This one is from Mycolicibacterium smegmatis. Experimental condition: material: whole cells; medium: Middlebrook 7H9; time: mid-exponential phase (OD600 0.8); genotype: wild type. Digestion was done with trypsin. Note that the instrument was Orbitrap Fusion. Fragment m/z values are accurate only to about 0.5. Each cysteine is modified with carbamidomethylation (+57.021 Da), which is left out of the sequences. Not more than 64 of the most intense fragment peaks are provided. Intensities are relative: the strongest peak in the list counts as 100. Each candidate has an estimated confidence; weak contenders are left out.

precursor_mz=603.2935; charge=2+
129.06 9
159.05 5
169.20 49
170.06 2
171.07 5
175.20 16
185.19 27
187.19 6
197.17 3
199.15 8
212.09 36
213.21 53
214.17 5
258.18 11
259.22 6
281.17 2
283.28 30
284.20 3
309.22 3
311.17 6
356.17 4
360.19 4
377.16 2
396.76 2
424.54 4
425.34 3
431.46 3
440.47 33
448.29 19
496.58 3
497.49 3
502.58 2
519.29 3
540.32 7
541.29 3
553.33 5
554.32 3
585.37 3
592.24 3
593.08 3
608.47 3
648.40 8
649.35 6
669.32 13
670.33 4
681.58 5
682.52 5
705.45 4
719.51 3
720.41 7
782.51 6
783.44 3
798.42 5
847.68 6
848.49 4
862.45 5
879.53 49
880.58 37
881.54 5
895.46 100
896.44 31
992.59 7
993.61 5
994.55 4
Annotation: y1 +R 175.20; y3 +TT 377.16; y4 +Y 540.32; y5 +E 669.32; y6 +E 798.42; y7 +P 895.46; y7(2+) 448.29; b3 +GGP 212.09; b4 +V 311.17; y2-H2O 258.18; y3-NH3 360.19; b6-H2O 519.29; b7-H2O 648.40; a4 283.28; y5 isotope 670.33; y7 isotope 896.44
Ranked matches:
- GGPVPEEYTTR 99%
Calculated mass: 1204.5724 Da
Precursor error: +0.0 ppm
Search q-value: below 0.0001
Protein match: DNA polymerase III subunit alpha (dnaE1, I7FDH2)
Location: 337-347
Precursor neutral mass: 1204.572 Da
Order taken from the database: G1-P3